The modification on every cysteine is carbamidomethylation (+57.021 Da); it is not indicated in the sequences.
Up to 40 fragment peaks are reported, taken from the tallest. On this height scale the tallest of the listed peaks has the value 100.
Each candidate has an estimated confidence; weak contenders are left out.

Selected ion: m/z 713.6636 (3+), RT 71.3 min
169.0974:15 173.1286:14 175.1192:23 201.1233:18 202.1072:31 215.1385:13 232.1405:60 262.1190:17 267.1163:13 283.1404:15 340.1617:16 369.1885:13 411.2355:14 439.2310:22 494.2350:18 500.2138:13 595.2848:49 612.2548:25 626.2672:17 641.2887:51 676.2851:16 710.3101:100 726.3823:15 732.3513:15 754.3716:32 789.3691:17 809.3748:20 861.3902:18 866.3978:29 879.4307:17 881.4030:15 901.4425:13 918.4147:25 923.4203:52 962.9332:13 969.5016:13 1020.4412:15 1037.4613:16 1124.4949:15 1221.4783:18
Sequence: PANGVSDIFNSNGGVDTFDGR
Probability: 99%
Mods: none
Elemental formula: C90H135N27O34
Monoisotopic mass: 2137.9665 Da
Explained intensity: 65%
Cleavages seen: 17 of 20
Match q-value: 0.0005
Source protein: Alkaline phosphatase (Esi_0016_0048, D7FLI4)
Position in protein: 388-408
Organism: Ectocarpus siliculosus
Precursor neutral mass: 2137.969 Da
Termini: one end was not made by the enzyme
Stretches of unproven order: P1-A2, S6-D7, F18-D19
Interpreted peaks: 169.0974 -> b2, 175.1192 -> y1, 232.1405 -> y2, 262.1190 -> FN internal, 283.1404 -> b3, 340.1617 -> b4, 411.2355 -> a5, 439.2310 -> b5, 494.2350 -> y4, 595.2848 -> y5, 641.2887 -> b7, 710.3101 -> y6, 726.3823 -> a8, 754.3716 -> b8, 809.3748 -> y7, 866.3978 -> y8, 901.4425 -> b9, 923.4203 -> y9, 1020.4412 -> y10-NH3, 1037.4613 -> y10, 1124.4949 -> y11

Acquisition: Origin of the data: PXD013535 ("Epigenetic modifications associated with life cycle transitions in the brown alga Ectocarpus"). The sample comes from Ectocarpus siliculosus. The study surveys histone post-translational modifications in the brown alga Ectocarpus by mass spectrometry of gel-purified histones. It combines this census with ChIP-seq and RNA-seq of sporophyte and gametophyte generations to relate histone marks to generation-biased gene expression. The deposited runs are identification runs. Cleaved with trypsin. The fragmentation method was HCD, and the measurements were made on Q Exactive HF-X.